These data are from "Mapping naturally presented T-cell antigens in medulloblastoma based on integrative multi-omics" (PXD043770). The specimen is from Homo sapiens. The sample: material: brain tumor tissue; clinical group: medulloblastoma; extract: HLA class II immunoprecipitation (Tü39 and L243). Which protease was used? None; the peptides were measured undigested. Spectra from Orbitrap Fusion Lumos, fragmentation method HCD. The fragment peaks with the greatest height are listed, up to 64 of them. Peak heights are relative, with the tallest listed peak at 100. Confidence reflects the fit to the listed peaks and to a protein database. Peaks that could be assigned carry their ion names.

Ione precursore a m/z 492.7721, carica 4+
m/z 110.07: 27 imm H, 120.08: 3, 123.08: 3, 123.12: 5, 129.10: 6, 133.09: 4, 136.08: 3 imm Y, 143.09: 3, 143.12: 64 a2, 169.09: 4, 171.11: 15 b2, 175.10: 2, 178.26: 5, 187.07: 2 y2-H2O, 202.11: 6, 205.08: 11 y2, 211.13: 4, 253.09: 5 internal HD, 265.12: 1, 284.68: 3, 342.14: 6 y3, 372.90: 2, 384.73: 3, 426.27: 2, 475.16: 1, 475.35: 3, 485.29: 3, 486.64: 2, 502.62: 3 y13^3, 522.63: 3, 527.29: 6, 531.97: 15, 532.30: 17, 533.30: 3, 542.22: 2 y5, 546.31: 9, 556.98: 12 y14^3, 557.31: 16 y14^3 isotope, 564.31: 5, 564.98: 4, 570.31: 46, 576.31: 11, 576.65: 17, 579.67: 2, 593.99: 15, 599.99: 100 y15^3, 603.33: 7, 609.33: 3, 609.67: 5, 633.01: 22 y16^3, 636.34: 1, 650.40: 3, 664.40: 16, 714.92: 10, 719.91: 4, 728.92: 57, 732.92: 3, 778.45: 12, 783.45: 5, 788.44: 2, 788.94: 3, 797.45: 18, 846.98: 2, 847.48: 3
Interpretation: AVEYIRALQRLLAEHDA (0.99)
Modified residues: none | Calculated mass: 1967.0589 Da | Precursor mass error: +0.2 ppm | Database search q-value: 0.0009 | Protein match: Achaete-scute homolog 2 (ASCL2, Q99929) | Neutral mass: 1967.059 Da